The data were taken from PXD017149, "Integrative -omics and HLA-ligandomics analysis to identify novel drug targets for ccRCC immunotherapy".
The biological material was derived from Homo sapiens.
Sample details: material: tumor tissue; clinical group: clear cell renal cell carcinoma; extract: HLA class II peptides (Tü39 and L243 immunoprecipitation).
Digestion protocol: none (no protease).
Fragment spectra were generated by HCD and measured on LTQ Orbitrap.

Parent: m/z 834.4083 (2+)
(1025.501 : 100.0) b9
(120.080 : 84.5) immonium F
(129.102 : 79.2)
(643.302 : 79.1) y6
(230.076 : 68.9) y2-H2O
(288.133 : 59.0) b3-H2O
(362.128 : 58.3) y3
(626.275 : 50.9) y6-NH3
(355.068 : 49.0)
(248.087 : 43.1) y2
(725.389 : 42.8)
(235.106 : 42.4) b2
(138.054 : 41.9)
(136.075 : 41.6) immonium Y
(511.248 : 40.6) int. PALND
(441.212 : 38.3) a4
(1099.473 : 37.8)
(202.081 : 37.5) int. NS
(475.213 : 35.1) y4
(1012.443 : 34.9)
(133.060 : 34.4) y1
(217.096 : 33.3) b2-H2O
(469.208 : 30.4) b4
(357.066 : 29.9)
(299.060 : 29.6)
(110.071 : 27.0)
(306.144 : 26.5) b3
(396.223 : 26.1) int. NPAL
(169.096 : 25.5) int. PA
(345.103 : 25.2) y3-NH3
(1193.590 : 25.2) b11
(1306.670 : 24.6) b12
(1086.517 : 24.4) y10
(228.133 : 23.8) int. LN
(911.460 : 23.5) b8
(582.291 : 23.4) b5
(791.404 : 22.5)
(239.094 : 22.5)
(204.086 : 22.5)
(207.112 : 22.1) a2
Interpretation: FSAYIKNSNPALNDN
Confidence in the match: 0.99
Mods: none
Molecular formula: C73H110N20O25
Theoretical neutral mass: 1666.7951 Da
Intensity explained: 72%
Cleavages seen: 10 of 14
From protein: Chloride intracellular channel protein 1 (CLIC1, O00299)
Position in protein: 114-128
Observed mass: 1666.802 Da